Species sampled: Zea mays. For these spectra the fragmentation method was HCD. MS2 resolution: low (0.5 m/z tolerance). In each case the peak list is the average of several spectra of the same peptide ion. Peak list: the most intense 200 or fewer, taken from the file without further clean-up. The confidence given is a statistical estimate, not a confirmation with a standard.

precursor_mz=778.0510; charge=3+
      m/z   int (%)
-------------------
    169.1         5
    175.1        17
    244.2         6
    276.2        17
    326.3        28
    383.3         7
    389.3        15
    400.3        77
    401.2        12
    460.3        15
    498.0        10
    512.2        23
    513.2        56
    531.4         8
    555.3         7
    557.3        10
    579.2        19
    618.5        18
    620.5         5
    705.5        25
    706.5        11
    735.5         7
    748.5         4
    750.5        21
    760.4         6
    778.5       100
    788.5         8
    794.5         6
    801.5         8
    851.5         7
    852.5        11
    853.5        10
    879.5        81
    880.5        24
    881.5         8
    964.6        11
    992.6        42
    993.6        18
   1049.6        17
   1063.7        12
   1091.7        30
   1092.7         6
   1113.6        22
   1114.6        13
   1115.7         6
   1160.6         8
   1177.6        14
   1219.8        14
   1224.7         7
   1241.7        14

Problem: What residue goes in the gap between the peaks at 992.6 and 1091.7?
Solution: The spacing of 99.1 matches valine (V), whose residue mass is 99.1.

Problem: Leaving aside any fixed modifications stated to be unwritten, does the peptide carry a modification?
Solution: Yes, as follows: oxidation on M14 and oxidation on M15.

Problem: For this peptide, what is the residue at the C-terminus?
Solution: Arginine, i.e. R.

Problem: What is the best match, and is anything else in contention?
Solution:
  RAGDPGPVEIVQNM[Oxidation]M[Oxidation]SSAALTR (0.99)

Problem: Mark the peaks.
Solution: 175.1 -> y1, 276.2 -> y2, 326.3 -> b7^2, 383.3 -> b4-17, 389.3 -> y3, 400.3 -> b4, 401.2 -> b4 isotope, 460.3 -> y4, 531.4 -> y5, 557.3 -> y10^2, 618.5 -> y6, 705.5 -> y7, 706.5 -> y7 isotope, 750.5 -> b8, 851.5 -> a9, 852.5 -> y8, 879.5 -> b9, 880.5 -> b9 isotope, 964.6 -> a10, 992.6 -> b10, 993.6 -> b10 isotope, 1091.7 -> b11, 1092.7 -> b11 isotope, 1113.6 -> y10, 1114.6 -> y10 isotope, 1219.8 -> b12, 1224.7 -> y11-17, 1241.7 -> y11

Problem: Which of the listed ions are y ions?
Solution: y1, y2, y3, y4, y5, y6, y7, y8, y10 and y11.

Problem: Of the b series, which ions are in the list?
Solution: b4, b7, b8, b9, b10, b11 and b12.

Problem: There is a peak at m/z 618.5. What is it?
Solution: mz=618.5; ion=y6; description=the last 6 residues (SAALTR), charge 1+